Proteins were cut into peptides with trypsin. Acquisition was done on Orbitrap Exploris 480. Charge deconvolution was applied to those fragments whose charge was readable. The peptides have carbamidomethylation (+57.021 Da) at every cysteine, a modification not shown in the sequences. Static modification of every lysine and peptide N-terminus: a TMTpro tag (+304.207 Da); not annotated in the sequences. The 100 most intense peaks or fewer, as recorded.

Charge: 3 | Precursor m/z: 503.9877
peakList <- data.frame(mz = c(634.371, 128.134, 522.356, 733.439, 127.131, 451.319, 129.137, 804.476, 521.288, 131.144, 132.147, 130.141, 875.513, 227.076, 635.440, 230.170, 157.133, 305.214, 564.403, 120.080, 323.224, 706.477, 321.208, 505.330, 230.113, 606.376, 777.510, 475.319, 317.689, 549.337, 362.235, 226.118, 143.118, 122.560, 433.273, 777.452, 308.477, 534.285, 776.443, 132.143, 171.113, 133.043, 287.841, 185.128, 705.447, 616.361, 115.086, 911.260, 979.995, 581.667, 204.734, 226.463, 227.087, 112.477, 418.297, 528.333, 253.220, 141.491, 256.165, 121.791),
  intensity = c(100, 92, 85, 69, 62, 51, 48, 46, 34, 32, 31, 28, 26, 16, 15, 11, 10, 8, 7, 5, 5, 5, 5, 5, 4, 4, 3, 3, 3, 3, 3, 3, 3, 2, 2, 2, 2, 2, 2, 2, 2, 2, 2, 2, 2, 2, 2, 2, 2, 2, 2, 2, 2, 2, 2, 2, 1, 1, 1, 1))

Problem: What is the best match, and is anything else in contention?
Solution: SELVAAIAK [near certain]

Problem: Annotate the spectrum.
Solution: 127.131 reporter, 128.134 reporter, 129.137 reporter, 130.141 reporter, 131.144 reporter, 132.143 reporter, 132.147 reporter, 143.118 internal VA-CO, 157.133 internal AI-CO, 171.113 internal VA, 185.128 internal AI, 256.165 internal AAI, 305.214 whole tag, 451.319 y(1)+, 521.288 b(2)+, 522.356 y(2)+, 606.376 a(3)+, 616.361 b(3)-H2O+, 634.371 b(3)+, 635.440 y(3)+, 705.447 a(4)+, 706.477 y(4)+, 733.439 b(4)+, 777.510 y(5)+, 804.476 b(5)+, 875.513 b(6)+

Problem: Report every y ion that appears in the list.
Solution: y1, y2, y3, y4 and y5.

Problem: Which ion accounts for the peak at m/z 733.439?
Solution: m/z 733.439 corresponds to b(4)+, i.e. the first 4 residues (SELV), charge 1+.

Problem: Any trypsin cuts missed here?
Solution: Missed cleavages: none.

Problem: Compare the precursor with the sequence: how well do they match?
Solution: m/z calculated: 503.9881. Resulting error: -0.7 ppm.